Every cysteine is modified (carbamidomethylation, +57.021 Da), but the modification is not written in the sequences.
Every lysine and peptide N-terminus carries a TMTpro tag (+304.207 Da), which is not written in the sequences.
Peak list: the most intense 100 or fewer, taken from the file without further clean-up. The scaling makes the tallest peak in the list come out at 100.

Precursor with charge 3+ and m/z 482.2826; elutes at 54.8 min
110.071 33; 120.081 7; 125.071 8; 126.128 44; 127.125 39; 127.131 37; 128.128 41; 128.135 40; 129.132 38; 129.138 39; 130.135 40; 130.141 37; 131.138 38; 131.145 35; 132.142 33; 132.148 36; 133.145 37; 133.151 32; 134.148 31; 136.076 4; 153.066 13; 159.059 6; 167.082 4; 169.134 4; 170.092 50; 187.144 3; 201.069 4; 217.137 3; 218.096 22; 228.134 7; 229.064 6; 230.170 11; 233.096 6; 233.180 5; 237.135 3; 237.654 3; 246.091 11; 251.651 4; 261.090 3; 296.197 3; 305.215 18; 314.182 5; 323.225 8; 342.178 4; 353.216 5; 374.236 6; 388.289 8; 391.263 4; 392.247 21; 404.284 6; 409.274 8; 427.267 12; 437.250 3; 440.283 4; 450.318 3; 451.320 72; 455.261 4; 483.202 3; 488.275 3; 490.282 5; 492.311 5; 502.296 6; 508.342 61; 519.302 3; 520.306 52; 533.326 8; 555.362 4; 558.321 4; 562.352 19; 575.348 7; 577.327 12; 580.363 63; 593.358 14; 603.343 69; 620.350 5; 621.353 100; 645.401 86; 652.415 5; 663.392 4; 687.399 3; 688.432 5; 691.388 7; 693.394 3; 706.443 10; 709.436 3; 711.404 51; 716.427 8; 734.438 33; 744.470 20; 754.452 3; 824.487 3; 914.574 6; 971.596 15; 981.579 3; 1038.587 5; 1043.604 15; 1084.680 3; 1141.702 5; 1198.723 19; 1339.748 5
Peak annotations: y1+ +K = 451.320; y2+ +E = 580.363; y3+ +M = 711.404; y4+ +L = 824.487; b1+ +S = 392.247; b2+ +Q = 520.306; b3+ +T = 621.353; b4+ +L = 734.438; y2-H2O+ = 562.352; y3-H2O+ = 693.394; b2-H2O+ = 502.296; b3-H2O+ = 603.343; b4-H2O+ = 716.427; a2+ = 492.311; a3+ = 593.358; a4+ = 706.443; internal ME-CO = 233.096; internal ME = 261.090; whole tag = 305.215; reporter ion = 126.128; reporter ion = 127.125; reporter ion = 127.131; reporter ion = 128.128; reporter ion = 128.135; reporter ion = 129.132; reporter ion = 129.138; reporter ion = 130.135; reporter ion = 130.141; reporter ion = 131.138; reporter ion = 131.145; reporter ion = 132.142; reporter ion = 132.148; reporter ion = 133.145; reporter ion = 133.151; reporter ion = 134.148
Leading candidate: SQTLMEK (confidence 99%)
Modified residues: only the fixed ones; Formula: C50[13C]14H111N11[15N]4O19S; Monoisotopic mass: 1443.8252 Da; Precursor error: +0.5 ppm; Intensity explained: 65%; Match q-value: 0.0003; Measured neutral mass: 1443.826 Da; Order not fixed by the main ion series: none

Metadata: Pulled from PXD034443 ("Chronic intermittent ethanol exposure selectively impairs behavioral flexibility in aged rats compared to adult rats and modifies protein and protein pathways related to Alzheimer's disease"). Sampled organism(s): Rattus norvegicus. Experimental condition: material: hippocampus; time: young adult (8 weeks old at start); tmt mix: ethanol gavage and water gavage rats; fraction: 5. The proteins were cleaved with trypsin. Spectrometer: Q Exactive HF.